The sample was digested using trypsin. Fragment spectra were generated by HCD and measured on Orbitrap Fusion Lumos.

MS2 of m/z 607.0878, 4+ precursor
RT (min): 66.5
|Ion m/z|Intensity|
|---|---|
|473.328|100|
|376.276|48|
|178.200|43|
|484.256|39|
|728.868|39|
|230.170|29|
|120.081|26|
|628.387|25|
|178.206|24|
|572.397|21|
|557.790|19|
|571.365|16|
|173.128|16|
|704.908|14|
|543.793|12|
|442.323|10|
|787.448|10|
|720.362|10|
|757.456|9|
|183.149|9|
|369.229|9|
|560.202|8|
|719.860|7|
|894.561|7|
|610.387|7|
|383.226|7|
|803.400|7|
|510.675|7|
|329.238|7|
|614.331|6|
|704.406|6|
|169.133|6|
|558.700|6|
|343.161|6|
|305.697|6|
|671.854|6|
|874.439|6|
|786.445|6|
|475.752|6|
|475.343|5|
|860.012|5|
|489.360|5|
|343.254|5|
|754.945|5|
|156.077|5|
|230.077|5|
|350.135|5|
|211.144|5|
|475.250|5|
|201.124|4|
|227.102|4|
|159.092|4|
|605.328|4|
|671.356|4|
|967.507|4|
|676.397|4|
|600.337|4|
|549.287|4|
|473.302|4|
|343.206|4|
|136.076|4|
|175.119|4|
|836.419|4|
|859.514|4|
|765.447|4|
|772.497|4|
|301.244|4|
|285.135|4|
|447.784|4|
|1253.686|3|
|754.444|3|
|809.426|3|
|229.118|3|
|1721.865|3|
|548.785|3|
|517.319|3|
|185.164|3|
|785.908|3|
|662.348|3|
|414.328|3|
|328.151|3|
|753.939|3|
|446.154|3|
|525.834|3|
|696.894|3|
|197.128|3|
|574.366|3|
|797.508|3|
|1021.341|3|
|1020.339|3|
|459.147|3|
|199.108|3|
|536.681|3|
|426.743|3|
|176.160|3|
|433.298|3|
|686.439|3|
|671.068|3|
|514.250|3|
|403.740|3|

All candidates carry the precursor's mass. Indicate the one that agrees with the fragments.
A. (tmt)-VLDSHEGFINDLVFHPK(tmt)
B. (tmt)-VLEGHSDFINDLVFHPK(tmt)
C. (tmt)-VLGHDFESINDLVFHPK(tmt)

Pick B, (tmt)-VLEGHSDFINDLVFHPK(tmt). Count of matched b and y ions: 13 for A, 18 for B and 11 for C.

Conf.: 99%
What each peak is:
120.081 → imm(F)
201.124 → int(DL-28)
229.118 → int(DL)
230.077 → int(ND)
230.170 → tag ion
285.135 → int(FH)
301.244 → a1
305.697 → y3^2+
329.238 → b1
343.161 → int(IND)
350.135 → int(SDF)
376.276 → y1
383.226 → b5^2+
414.328 → a2
426.743 → b6^2+
442.323 → b2
473.328 → y2
475.250 → b7-18^2+
484.256 → b7^2+
548.785 → b8-18^2+
549.287 → b8-18^2+ isotope
557.790 → b8^2+
571.365 → b3
605.328 → b9-18^2+
610.387 → y3
614.331 → b9^2+
628.387 → b4
662.348 → b10-18^2+
671.356 → b10^2+
671.854 → b10^2+ isotope
719.860 → b11-18^2+
720.362 → b11-18^2+ isotope
728.868 → b11^2+
757.456 → y4
765.447 → b5
967.507 → b7